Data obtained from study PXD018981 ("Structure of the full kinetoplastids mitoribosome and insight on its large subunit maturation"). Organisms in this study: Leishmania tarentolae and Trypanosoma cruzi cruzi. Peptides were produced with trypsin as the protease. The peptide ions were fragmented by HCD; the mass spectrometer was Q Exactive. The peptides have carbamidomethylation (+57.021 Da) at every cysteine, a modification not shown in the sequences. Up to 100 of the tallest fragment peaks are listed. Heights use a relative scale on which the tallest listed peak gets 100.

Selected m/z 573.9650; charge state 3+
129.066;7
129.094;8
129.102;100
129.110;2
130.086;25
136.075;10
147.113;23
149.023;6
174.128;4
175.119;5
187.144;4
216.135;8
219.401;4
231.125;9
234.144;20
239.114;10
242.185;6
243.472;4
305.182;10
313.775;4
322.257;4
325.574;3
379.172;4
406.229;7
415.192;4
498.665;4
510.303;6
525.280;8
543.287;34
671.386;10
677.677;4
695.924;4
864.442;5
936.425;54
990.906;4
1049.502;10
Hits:
- AGMIREYDIKHTASK, probability 0.99
Chemical formula: C74H122N22O23S | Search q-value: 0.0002 | Source protein: Translation initiation factor IF-2, chloroplastic (LtaPh_2211900, A0A640KHR1) | Observed mass: 1718.873 Da | Order not fixed by the main ion series: A1-G2, M3-D8
What each peak is:
* 129.102 = y1-H2O
* 936.425 = b8
* 543.287 = y5
* 130.086 = y1-NH3
* 147.113 = y1
* 234.144 = y2
* 136.075 = imm Y
* 239.114 = internal HT
* 671.386 = y6
* 1049.502 = b9
* 305.182 = y3
* 216.135 = y2-H2O
* 525.280 = y5-H2O
* 129.066 = b2
* 406.229 = y4
* 242.185 = internal IK